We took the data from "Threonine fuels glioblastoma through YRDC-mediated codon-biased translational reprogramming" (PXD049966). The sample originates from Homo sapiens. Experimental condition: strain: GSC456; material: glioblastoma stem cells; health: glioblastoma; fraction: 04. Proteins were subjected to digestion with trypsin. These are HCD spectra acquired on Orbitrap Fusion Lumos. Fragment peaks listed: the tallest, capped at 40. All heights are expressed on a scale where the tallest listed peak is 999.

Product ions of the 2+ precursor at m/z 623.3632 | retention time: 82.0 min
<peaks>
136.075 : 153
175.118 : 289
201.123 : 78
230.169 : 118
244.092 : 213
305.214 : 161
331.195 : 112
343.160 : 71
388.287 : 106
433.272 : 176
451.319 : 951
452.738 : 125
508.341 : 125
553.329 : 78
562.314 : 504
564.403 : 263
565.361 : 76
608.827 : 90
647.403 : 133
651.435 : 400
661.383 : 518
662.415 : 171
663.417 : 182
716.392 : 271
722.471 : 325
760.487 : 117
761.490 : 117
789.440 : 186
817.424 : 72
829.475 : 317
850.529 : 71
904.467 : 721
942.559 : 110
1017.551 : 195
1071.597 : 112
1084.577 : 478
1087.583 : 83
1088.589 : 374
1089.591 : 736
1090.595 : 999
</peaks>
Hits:
1) [+304.2071]-TFYIIER	probable, 90%
PTMs: a TMTpro tag on the N-terminus
Elemental formula: C53[13C]7H93N11[15N]2O15
Monoisotopic mass: 1244.7090 Da
Share of listed intensity explained: 14%
From protein: Trafficking protein particle complex subunit 5 (TRAPPC5, Q8IUR0)
Residues: 114-120
Organism: Homo sapiens
Neutral mass: 1244.712 Da
Peak identities: 175.118 is y1 +R, 553.329 is b2 +[+304.2071]-TF, 716.392 is b3 +Y, 829.475 is b4 +I, 942.559 is b5 +I, 1071.597 is b6 +E, 136.075 is Imm-Y, 305.214 is cleaved tag
Likely co-fragmented peptide: [+304.2071]-QEVQDLQASLK[+304.2071]/3 at m/z 623.03, with 451.319 is y1, 562.314 is b2, 564.403 is y2, 651.435 is y3, 661.383 is b3, 722.471 is y4, 789.440 is b4, 850.529 is y5, 904.467 is b5, 1017.551 is b6